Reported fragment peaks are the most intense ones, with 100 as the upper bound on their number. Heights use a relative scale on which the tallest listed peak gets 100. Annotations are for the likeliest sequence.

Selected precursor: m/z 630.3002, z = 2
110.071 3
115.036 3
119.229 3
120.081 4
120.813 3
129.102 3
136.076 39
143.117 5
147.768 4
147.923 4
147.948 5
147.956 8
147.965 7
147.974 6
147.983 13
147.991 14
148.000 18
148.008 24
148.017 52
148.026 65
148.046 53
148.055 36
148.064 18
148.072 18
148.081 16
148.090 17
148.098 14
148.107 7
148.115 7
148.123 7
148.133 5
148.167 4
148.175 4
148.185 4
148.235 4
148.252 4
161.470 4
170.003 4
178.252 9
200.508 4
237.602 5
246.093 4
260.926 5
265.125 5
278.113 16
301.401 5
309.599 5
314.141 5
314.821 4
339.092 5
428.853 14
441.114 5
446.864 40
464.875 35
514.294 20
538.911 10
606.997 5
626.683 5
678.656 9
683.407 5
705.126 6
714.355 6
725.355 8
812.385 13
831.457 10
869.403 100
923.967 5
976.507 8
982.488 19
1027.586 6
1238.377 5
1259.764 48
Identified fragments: 725.355 is y5; 812.385 is y6; 869.403 is y7; 982.488 is y8; 278.113 is b3; 120.081 is immonium F; 136.076 is immonium Y
What it could be:
1. GGYIGSTYFER[Label:13C(6)15N(4)], probability 60%

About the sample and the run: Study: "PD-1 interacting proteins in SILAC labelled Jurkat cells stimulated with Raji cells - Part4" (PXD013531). The origin of the sample is Homo sapiens. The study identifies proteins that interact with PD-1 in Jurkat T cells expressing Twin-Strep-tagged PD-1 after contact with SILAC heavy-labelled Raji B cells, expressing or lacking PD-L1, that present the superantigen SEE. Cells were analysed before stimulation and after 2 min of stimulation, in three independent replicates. Conditions of this sample: strain: Jurkat T cells with heavy-labelled Raji B cells; material: PD-1-OST affinity-purified complexes from cell lysate; extract: Strep-Tactin affinity purification. Proteolytic enzyme: trypsin. The instrument in this experiment was Orbitrap Fusion Lumos. These are deconvoluted peaks, so an ion of higher charge, the precursor included, can appear at its 1+ m/z.